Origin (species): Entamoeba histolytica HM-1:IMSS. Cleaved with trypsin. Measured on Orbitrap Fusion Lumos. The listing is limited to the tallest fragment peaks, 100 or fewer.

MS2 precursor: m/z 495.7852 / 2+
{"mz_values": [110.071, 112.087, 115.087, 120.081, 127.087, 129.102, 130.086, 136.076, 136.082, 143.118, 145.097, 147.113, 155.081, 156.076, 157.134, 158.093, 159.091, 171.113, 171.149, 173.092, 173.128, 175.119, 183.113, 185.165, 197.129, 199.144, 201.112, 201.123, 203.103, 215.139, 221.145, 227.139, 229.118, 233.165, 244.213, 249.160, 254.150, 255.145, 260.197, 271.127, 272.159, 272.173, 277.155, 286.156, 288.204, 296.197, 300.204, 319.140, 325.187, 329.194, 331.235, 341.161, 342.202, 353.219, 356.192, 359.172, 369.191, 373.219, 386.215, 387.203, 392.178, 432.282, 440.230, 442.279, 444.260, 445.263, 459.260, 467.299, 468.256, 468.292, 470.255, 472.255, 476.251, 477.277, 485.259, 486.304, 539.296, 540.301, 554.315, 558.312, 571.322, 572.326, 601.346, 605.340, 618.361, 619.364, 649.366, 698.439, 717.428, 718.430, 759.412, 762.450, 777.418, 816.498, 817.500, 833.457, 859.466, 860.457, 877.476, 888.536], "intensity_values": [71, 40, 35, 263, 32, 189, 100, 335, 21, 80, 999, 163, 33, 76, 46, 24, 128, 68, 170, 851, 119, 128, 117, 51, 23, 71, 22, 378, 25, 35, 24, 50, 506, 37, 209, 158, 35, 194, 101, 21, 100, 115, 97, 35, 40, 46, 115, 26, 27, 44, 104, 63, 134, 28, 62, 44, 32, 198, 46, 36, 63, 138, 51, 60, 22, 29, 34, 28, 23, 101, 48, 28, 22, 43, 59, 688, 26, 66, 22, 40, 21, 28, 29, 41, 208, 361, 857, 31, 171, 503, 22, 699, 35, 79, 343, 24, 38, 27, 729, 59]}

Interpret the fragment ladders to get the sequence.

Precursor m/z 495.7852 at 2+ works out to 989.556 Da neutral mass.

y ladder, starting at 19.018 for water plus a proton, read from the C-terminus:
y1 175.119: +156.101 = R
y2 272.173: +97.054 = P
y3 373.219: +101.046 = T
y4 486.304: +113.085 = L/I
y5 649.366: +163.062 = Y
y6 762.450: +113.084 = L/I
y7 877.476: +115.026 = D
Remainder from the last y ion to MH+: 113.09 = L/I

With a proton (1.007) as the starting point, the b ladder from the N-terminus reads:
b2 229.118: +228.111 = maybe D + L/I, or E + V, or M + P; order not shown
b3 342.202: +113.084 = L/I

It matches IDLYLTPR, which is 989.555 Da by calculation. The steps do not tell L from I, so the letters chosen there are not shown by the ladders.

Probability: 99%
Fragment annotation: 175.119 y1, 272.173 y2, 373.219 y3, 486.304 y4, 649.366 y5, 325.187 y5(2+), 762.450 y6, 877.476 y7, 229.118 b2, 342.202 b3, 158.093 y1-NH3, 255.145 y2-NH3, 356.192 y3-NH3, 468.292 y4-H2O, 859.466 y7-H2O, 860.457 y7-NH3, 201.123 a2, 197.129 int LT-H2O, 215.139 int LT, 249.160 int LY-CO, 277.155 int LY, 392.178 int DLY, 112.087 imm(R-NH3), 136.076 imm(Y)
Likely also present: TAVVWTALK, 2+, precursor 494.80. Ions: 147.113 y1, 173.092 b2, 260.197 y2, 272.159 b3, 331.235 y3, 432.282 y4, 618.361 y5, 717.428 y6, 816.498 y7